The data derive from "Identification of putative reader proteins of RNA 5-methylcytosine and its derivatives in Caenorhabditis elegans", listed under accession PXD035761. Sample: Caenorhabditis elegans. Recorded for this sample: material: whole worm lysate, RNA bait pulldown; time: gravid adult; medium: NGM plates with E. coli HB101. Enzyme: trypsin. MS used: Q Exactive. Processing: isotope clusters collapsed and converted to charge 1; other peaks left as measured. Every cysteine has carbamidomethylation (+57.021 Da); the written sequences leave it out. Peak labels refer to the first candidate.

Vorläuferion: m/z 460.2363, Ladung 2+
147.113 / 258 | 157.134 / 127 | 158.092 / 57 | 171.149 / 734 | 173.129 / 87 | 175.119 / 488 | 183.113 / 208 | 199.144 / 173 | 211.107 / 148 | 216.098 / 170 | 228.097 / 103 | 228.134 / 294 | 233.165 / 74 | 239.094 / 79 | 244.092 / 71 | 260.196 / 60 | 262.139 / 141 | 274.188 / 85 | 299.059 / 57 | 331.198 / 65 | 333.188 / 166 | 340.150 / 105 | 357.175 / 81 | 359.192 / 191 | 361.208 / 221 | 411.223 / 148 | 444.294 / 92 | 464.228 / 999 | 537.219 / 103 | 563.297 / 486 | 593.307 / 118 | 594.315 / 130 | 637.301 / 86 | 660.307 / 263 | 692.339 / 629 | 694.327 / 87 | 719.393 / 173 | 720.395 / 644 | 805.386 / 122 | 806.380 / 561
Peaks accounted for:
158.092 y1-NH3+
175.119 y1+
211.107 b2-NH3+
216.098 internal NE-CO
228.134 b2+
244.092 internal NE
333.188 y3+
340.150 b3-NH3+
357.175 b3+
464.228 y4+
563.297 y5+
692.339 y6+
806.380 y7+
Ranking:
* LNEVMSAR (0.99)
PTMs: none | Chemical formula: C37H66N12O13S | Monoisotopic mass: 918.4593 Da | Precursor mass error: -1.4 ppm | Share of listed intensity explained: 48% | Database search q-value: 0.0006 | Source protein: Eukaryotic translation initiation factor 3 subunit C (eif-3.C, O02328) | Protein positions: 308-315